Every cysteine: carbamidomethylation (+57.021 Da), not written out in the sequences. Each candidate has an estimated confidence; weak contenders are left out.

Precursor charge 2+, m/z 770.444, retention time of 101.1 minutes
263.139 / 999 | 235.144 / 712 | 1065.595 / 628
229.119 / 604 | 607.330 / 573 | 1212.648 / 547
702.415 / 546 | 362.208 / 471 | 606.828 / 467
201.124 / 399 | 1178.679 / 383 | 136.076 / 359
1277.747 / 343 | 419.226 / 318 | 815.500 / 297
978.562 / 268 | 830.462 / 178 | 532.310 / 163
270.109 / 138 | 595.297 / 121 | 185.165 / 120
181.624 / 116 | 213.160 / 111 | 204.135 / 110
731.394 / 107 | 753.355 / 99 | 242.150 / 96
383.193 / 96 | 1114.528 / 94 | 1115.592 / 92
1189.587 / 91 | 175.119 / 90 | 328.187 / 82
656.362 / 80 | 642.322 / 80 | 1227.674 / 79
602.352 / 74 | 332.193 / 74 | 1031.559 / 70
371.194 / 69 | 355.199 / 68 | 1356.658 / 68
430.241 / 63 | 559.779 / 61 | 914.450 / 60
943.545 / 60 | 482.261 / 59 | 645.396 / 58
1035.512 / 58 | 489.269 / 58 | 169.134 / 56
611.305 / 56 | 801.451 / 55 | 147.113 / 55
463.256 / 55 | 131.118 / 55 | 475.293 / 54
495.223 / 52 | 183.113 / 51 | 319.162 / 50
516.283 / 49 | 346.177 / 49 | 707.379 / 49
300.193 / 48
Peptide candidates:
- YVVLSYLGLLSQGK - 0.99
PTMs: none
Intensity explained: 57%
Precursor neutral mass: 1538.873 Da
Stretches of unproven order: Y1-V2
Fragment matches: y1 = 147.113 | y2 = 204.135 | y3 = 332.193 | y4 = 419.226 | y5 = 532.310 | y6 = 645.396 | y7 = 702.415 | y8 = 815.500 | y9 = 978.562 | y10 = 1065.595 | y11 = 1178.679 | y12 = 1277.747 | b2 = 263.139 | b3 = 362.208 | b4 = 475.293 | b6-H2O = 707.379 | a2 = 235.144 | internal LS-H2O = 183.113 | internal VL-CO = 185.165 | internal LS = 201.124 | internal VL = 213.160 | internal VLS = 300.193 | internal VLSY = 463.256 | Y immonium = 136.076
Probably co-isolated: DIVPGDIVEIAVGDK, 2+, precursor 770.42. Ions: b2 = 229.119 | y3 = 319.162 | b3 = 328.187 | b5 = 482.261 | y5 = 489.269 | y6 = 602.352 | y7 = 731.394 | y8 = 830.462 | y9 = 943.545 | y11 = 1115.592 | y12 = 1212.648

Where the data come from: Biological source: Cricetulus griseus. Experimental condition: strain: CHO-K1GS (non-antibody producing); material: cell pellet; medium: CD FortiCHO with 4 mM L-glutamine; treatment: cycloheximide before harvest; dose: 100 µg/ml for 5 min; time: 96 h (exponential phase). The digestion used trypsin. Mass spectrometer: Orbitrap Eclipse. Fragmentation method: HCD.